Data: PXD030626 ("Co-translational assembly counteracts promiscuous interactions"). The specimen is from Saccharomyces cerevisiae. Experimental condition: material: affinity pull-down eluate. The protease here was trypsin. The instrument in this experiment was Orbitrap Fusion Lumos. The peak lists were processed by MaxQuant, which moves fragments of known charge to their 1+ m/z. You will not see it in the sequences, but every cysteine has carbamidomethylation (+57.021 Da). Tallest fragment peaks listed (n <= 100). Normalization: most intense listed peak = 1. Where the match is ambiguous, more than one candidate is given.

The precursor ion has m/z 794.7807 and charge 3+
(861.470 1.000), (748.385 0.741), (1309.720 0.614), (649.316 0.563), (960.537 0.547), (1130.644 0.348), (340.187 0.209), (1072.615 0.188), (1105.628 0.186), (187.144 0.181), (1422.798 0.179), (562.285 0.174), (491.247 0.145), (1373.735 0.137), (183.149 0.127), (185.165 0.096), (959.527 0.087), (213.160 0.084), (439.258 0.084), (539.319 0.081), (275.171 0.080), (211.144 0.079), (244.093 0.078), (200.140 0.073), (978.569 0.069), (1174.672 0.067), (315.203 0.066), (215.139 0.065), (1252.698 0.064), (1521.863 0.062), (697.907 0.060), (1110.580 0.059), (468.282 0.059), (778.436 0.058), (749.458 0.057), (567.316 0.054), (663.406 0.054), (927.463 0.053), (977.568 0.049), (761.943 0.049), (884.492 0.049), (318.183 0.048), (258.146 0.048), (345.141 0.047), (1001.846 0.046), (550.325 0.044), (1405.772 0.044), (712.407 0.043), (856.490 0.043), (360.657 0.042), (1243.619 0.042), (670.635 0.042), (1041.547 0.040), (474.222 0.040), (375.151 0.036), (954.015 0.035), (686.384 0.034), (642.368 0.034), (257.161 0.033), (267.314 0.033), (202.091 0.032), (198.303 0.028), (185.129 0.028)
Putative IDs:
  AKPLEPILDQFGLVLVSASEQK - 0.99
Modified residues: none
Molecular formula: C109H180N26O33
Monoisotopic mass: 2381.3206 Da
Explained intensity: 78%
Bonds covered: 14 of 21
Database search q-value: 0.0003
Residues the ladder does not order: A1-K2, P3-E5, P6-I7, L8-D9, S19-E20, Q21-K22
Annotation: 861.470 is y8 | 748.385 is y7 | 1309.720 is b12 | 649.316 is y6 | 960.537 is y9 | 1130.644 is y11 | 340.187 is internal PLE | 1105.628 is b10 | 1422.798 is b13 | 562.285 is y5 | 491.247 is y4 | 183.149 is internal PL-28 | 185.165 is internal LV-28 | 213.160 is internal LV | 439.258 is internal PILD | 539.319 is b5 | 275.171 is y2 | 211.144 is internal PL | 244.093 is internal DQ | 200.140 is b2 | 1252.698 is b11 | 1521.863 is b14 | 468.282 is internal KPLE | 749.458 is b7 | 567.316 is internal PILDQ | 663.406 is internal PLEPIL | 977.568 is b9 | 318.183 is internal FGL | 258.146 is y2-17 | 345.141 is internal SEQ | 550.325 is internal PLEPI | 1405.772 is y13 | 474.222 is y4-17 | 375.151 is internal SASE | 257.161 is y2-18